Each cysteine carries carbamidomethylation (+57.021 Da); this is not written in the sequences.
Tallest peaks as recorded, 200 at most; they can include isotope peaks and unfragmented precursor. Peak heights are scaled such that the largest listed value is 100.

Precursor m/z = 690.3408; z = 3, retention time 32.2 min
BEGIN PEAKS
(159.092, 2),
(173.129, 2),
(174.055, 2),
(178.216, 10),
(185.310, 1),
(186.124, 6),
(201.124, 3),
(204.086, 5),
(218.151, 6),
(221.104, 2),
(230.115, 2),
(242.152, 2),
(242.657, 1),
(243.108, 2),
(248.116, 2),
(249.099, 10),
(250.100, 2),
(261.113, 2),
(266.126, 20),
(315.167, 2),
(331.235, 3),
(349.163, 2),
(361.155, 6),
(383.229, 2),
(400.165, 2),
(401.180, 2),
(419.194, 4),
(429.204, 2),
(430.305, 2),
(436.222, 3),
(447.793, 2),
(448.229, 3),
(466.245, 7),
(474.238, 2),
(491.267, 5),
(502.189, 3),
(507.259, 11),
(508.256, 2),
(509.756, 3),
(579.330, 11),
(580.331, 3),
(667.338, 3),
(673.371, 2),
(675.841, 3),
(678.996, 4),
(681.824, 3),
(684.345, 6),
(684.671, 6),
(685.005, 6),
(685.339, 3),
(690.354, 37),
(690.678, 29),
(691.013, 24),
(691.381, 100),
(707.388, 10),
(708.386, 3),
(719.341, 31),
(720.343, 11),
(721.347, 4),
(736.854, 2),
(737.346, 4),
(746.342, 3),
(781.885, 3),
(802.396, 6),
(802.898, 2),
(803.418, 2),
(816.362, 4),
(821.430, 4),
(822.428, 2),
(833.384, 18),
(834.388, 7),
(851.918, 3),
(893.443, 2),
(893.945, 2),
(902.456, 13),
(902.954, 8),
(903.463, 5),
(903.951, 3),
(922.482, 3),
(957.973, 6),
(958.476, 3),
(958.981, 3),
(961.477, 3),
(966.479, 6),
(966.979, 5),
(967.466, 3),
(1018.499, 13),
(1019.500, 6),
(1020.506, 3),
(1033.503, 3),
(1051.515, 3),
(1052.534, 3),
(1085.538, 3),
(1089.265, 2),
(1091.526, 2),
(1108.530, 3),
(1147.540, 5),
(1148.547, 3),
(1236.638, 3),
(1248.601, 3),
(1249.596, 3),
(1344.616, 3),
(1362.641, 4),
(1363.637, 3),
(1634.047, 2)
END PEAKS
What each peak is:
218.15 → y2 +AK
436.22 → y3 +W(+31.99)
507.26 → y4 +A
719.34 → y6 +PD
833.38 → y7 +N
961.48 → y8 +K
1018.50 → y9 +G
509.76 → y9²⁺
1147.54 → y10 +E
1248.60 → y11 +T
1362.64 → y12 +N
681.82 → y12²⁺
802.40 → y14²⁺ +LQ
851.92 → y15²⁺ +V
902.46 → y16²⁺ +T
966.48 → y17²⁺ +Q
266.13 → b2 +HQ
466.25 → b4 +TV
579.33 → b5 +L
707.39 → b6 +Q
821.43 → b7 +N
922.48 → b8 +T
1051.52 → b9 +E
1108.53 → b10 +G
1236.64 → b11 +K
675.84 → b12²⁺ +N
781.89 → b14²⁺ +PD
201.12 → y2-NH3
419.19 → y3-NH3
816.36 → y7-NH3
1344.62 → y12-H2O
736.85 → y13-H2O²⁺
737.35 → y13-NH3²⁺
893.44 → y16-H2O²⁺
957.97 → y17-NH3²⁺
248.12 → b2-H2O
249.10 → b2-NH3
349.16 → b3-H2O
448.23 → b4-H2O
803.42 → b7-H2O
1033.50 → b9-H2O
1091.53 → b10-NH3
667.34 → b12-NH3²⁺
684.35 → precursor-H2O³⁺
186.12 → int GK
230.12 → int QT
242.15 → int LQ
243.11 → int QN
315.17 → int EGK
361.16 → int AW(+31.99)A
159.09 → W immonium
250.10 → b2-NH3+i
580.33 → b5+i
708.39 → b6+i
720.34 → y6+i
721.35 → y6+2i
802.90 → y14²⁺+i
822.43 → b7+i
834.39 → y7+i
893.95 → y16-H2O²⁺+i
902.95 → y16²⁺+i
903.46 → y16²⁺+2i
958.48 → y17-NH3²⁺+i
958.98 → y17-NH3²⁺+2i
966.98 → y17²⁺+i
1019.50 → y9+i
1020.51 → y9+2i
1148.55 → y10+i
1249.60 → y11+i
1363.64 → y12+i
Suggested sequence: HQTVLQNTEGKNPDAW(+31.99)AK
ID confidence: high, 90%
Mods: dioxidation on W16 | Precursor error: +1.5 ppm | Matched intensity: 56% | Bond coverage: 15 of 17 | From protein: Serotransferrin (TF, F7DHR8) | Measured neutral mass: 2068.001 Da

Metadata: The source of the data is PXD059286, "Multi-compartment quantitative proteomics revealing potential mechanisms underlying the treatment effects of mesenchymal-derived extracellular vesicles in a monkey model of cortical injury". The analysed material came from Macaca mulatta. Proteins were proteolysed with trypsin. Acquisition details: instrument Orbitrap Fusion Lumos, fragmentation HCD.